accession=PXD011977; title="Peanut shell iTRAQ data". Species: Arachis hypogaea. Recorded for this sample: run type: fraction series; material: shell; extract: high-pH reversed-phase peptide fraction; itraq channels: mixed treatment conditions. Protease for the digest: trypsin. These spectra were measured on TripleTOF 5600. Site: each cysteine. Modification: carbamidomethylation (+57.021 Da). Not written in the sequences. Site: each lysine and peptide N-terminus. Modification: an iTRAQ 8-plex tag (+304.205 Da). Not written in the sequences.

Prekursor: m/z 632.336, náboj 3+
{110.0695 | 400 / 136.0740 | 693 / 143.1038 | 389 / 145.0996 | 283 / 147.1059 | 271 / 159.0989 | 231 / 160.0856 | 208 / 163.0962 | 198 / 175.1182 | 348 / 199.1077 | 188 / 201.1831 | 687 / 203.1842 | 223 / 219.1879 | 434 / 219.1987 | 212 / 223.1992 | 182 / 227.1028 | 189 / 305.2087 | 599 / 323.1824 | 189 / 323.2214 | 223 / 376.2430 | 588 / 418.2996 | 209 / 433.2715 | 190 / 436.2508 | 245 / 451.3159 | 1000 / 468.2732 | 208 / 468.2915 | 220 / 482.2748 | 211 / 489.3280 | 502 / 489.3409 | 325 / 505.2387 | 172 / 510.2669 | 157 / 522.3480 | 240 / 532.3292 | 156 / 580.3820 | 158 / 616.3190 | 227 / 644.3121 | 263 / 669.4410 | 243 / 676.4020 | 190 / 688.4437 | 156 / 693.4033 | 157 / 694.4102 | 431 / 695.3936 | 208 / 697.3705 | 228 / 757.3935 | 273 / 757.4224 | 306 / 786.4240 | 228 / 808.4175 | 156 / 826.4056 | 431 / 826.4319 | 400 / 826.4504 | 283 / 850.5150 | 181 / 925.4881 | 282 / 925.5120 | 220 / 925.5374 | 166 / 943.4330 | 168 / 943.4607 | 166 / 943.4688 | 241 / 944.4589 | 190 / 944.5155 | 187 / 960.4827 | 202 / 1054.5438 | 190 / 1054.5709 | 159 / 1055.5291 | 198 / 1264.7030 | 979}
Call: YAGTEVEFN[Deamidated]GAK [90%]
Chemical formula: C71[13C]14H131N19[15N]2O27
Theoretical neutral mass: 1893.9934 Da
Matched intensity: 24%
Cleavages seen: 8 of 11
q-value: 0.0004
Observed mass: 1893.986 Da
Interpreted peaks: immonium Y (136.07), intact tag (305.21), y1 (451.32), b1 (468.27), y2 (522.35), y4 (694.41), b4 (697.37), b5-H2O (808.42), b5 (826.43), b6 (925.49), b7 (1054.54)